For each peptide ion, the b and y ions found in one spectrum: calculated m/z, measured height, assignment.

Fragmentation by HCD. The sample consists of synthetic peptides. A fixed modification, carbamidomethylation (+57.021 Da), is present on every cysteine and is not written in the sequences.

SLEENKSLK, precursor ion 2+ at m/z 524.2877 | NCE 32
147.113 ... 28 y1
201.123 ... 53 b2
260.197 ... 6 y2
330.166 ... 9 b3
347.229 ... 13 y3
394.693 ... 1 b7^2
424.230 ... 18 y7^2
459.209 ... 3 b4
475.324 ... 5 y4
480.772 ... 22 y8^2
589.367 ... 16 y5
701.346 ... 11 b6
718.409 ... 34 y6
788.378 ... 6 b7
847.452 ... 100 y7
901.463 ... 5 b8
960.536 ... 2 y8

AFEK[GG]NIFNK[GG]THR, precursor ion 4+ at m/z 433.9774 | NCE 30
175.119 ... 28 y1
219.113 ... 31 b2
312.178 ... 22 y2
328.185 ... 12 y4^2
348.155 ... 5 b3
385.207 ... 37 y5^2
413.226 ... 50 y3
458.741 ... 100 y6^2
505.599 ... 4 y10^3
515.283 ... 20 y7^2
572.305 ... 17 y8^2
590.293 ... 7 b4
655.363 ... 27 y4
693.373 ... 4 y9^2
704.336 ... 11 b5
769.406 ... 37 y5
916.475 ... 22 y6

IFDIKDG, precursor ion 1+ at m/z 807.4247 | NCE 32
261.160 ... 14 b2
319.161 ... 41 y3
376.187 ... 100 b3
432.245 ... 15 y4
489.271 ... 7 b4
547.272 ... 6 y5
694.341 ... 3 y6
732.393 ... 10 b6